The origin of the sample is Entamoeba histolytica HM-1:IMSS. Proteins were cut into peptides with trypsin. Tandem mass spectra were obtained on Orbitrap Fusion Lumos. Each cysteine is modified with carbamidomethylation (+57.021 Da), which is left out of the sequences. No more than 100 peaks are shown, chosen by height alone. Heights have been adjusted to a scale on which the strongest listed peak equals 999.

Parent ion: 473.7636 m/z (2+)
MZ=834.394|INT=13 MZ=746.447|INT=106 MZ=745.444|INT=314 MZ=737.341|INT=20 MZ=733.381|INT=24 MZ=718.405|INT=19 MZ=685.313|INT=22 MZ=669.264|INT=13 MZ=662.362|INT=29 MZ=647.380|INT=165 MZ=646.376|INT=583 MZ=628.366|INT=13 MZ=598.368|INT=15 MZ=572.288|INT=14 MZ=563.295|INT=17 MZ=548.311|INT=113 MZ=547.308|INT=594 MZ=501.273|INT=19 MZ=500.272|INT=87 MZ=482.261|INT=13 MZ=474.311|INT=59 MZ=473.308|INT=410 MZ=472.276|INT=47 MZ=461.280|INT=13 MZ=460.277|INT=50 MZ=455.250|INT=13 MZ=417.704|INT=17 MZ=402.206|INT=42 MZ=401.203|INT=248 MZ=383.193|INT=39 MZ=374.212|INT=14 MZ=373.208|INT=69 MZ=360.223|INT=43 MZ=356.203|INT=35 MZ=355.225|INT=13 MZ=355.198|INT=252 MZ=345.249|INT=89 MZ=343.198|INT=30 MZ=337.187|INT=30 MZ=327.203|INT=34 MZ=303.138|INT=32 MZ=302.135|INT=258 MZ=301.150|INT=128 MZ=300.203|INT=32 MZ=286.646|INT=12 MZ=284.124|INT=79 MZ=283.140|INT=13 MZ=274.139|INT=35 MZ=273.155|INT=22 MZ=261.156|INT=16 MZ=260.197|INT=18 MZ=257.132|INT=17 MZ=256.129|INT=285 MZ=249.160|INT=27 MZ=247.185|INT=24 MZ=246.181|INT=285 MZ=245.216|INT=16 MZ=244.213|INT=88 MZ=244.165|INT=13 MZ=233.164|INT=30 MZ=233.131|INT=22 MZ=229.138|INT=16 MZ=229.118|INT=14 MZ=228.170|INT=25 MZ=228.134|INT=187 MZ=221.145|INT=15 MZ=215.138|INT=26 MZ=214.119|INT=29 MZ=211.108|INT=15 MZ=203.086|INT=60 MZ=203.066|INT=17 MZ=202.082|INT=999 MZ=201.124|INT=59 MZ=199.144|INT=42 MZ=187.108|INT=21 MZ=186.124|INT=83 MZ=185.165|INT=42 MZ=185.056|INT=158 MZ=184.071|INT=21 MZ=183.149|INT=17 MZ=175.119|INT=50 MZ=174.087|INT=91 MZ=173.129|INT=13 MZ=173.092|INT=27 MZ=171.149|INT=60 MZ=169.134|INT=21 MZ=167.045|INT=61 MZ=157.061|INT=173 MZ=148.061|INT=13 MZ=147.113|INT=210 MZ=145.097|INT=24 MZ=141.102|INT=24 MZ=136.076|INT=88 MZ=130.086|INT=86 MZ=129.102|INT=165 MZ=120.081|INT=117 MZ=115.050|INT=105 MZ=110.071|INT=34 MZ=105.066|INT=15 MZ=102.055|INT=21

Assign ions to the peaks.
y1 +K 147.11, y2 +V 246.18, y3 +V 345.25, y4 +D 460.28, y5 +S 547.31, y6 +V 646.38, y7 +V 745.44, b2 +SN 202.08, b3 +V 301.15, y1-18 129.10, y1-17 130.09, y2-18 228.17, y6-18 628.37, b2-18 184.07, b2-17 185.06, b3-18 283.14, b3-17 284.12, b4-17 383.19, a2 174.09, a3 273.16, VV-28 internal 171.15, NV-28 internal 186.12, VS internal 187.11, VV internal 199.14, SD internal 203.07, NV internal 214.12, VSD internal 302.14, VVSD internal 401.20, b2 iso1 203.09, y2 iso1 247.19, VSD internal iso1 303.14, VVSD internal iso1 402.21, y4 iso1 461.28, y5 iso1 548.31, y6 iso1 647.38, y7 iso1 746.45

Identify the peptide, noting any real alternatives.
SNVVSDVVK [0.99]

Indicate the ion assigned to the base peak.
m/z 202.082 represents b2, namely the first 2 residues (SN), charge 1+.

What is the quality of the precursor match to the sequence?
From the calculated m/z, 473.7638, an error of -0.5 ppm follows.

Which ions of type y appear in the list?
y1, y2, y3, y4, y5, y6 and y7.